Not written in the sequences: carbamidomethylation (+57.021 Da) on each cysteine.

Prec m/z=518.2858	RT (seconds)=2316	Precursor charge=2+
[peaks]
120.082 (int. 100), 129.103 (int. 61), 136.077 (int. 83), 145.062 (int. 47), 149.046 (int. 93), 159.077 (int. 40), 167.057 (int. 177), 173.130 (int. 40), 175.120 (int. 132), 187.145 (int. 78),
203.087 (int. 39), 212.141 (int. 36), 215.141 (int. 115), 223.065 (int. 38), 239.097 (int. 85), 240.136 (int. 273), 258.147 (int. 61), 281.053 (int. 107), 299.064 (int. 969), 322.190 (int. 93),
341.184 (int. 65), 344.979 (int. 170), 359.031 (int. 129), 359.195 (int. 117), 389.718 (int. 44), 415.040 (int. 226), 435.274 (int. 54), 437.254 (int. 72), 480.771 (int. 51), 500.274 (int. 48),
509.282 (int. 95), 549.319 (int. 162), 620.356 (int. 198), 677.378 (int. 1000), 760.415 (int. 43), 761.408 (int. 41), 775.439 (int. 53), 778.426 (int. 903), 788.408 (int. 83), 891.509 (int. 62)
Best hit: GSLTGANIFR
Probability: 50%
Could also be: GSLTGANLFR, probability 50%
Measured neutral mass: 1034.557 Da
Assigned peaks under the best match:
175.12: y1
322.19: y2
435.27: y3
549.32: y4
620.36: y5
677.38: y6
778.43: y7
389.72: y7++
891.51: y8
145.06: b2
258.15: b3
359.20: b4
760.42: y7-H2O
437.25: y8-H2O++
480.77: y9-H2O++
240.14: b3-H2O
341.18: b4-H2O
509.28: parent-H2O++
159.08: internal TG
187.15: internal LT-CO
215.14: internal LT
120.08: F immonium

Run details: The sample comes from Homo sapiens. Fragmentation | HCD.